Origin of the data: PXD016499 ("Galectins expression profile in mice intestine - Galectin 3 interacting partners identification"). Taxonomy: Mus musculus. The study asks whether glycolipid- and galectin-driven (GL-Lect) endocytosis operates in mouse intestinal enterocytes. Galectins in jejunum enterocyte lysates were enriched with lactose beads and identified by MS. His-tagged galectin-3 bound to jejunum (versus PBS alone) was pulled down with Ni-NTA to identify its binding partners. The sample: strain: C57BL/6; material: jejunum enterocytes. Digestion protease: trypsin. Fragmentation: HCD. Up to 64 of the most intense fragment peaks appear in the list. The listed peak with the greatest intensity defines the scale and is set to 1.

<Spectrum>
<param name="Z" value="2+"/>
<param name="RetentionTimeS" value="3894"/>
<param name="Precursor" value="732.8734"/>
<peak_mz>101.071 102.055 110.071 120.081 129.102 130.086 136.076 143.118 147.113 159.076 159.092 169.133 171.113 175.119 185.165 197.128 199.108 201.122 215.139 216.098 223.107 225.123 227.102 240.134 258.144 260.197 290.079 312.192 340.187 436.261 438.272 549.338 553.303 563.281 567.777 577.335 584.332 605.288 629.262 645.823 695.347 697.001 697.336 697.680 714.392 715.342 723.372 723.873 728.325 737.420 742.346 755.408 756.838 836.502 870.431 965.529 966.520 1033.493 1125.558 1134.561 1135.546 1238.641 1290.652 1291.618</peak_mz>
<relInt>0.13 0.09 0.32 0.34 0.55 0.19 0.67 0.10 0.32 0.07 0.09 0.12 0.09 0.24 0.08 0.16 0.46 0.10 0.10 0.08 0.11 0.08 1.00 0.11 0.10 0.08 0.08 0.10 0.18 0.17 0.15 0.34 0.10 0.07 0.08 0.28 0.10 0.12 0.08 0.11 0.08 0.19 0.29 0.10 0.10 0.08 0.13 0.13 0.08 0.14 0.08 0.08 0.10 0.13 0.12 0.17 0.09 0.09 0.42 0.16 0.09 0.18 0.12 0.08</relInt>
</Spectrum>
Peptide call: (+26)-EAIC(cam)EVALDYKK (90%)
Mods: an acetaldehyde adduct on the N-terminus and carbamidomethylation on C4
Matched intensity: 49%
Cleavages seen: 8 of 11
Precursor neutral mass: 1463.732 Da
Order not fixed by the main ion series: E1-A2, A7-L8, Y10-K11
Explained peaks: 227.102 = b2 | 136.076 = immonium Y | 129.102 = y1-H2O | 199.108 = a2 | 1125.558 = y9 | 147.113 = y1 | 130.086 = y1-NH3 | 340.187 = b3 | 1238.641 = y10 | 965.529 = y8 | 438.272 = y3 | 737.420 = y6 | 723.873 = precursor-H2O++ | 312.192 = a3 | 553.303 = y4 | 143.118 = int(VA-CO) | 102.055 = immonium E | 171.113 = int(VA) | 629.262 = b5 | 290.079 = int(C(cam)E) | 728.325 = b6 | 563.281 = y9++